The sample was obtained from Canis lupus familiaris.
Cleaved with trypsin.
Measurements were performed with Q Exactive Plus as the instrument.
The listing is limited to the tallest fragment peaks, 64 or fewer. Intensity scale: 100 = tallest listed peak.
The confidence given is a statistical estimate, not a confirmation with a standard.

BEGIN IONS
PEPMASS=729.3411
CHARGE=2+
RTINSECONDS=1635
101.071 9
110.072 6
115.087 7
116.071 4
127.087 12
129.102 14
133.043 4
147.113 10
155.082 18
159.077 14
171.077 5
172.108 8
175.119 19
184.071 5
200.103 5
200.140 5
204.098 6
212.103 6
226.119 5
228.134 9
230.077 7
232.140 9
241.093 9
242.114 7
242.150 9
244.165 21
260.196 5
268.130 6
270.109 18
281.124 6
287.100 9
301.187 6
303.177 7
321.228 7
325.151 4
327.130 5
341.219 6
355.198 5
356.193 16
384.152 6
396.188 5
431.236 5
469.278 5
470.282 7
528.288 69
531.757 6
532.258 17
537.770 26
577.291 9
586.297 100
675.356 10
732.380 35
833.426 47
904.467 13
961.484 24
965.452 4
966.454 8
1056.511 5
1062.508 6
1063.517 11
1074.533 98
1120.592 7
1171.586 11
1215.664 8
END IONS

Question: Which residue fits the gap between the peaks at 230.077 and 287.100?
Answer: The distance between the peaks is 57.023, which fits the residue mass of glycine (G), 57.021.

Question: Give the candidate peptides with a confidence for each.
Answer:
1) GDGGPP(ox)GATGFPGAAGR | 90%

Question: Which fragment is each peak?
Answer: 127.087 -> int. GP-CO, 155.082 -> int. GP, 159.077 -> int. TG, 171.077 -> int. P(ox)G, 175.119 -> y1, 200.103 -> int. GAA, 212.103 -> int. GGP, 226.119 -> int. PGA, 230.077 -> b3, 232.140 -> y2, 242.114 -> int. P(ox)GA, 268.130 -> int. GPP(ox), 287.100 -> b4, 303.177 -> y3, 325.151 -> int. GGPP(ox), 327.130 -> int. DGGP, 384.152 -> b5, 431.236 -> y5, 528.288 -> y6, 537.770 -> y12^2+, 577.291 -> y13-H2O^2+, 586.297 -> y13^2+, 675.356 -> y7, 732.380 -> y8, 833.426 -> y9, 904.467 -> y10, 961.484 -> y11, 1074.533 -> y12, 1171.586 -> y13

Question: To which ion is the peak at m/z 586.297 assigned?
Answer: The ion y13^2+ gives the peak at m/z 586.297; it corresponds to the last 13 residues (PPGATGFPGAAGR), charge 2+.

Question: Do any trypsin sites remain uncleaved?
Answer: The peptide contains none.

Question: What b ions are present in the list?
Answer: b3, b4 and b5.

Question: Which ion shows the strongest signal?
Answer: The peak at m/z 586.297 belongs to y13^2+, i.e. the last 13 residues (PPGATGFPGAAGR), charge 2+.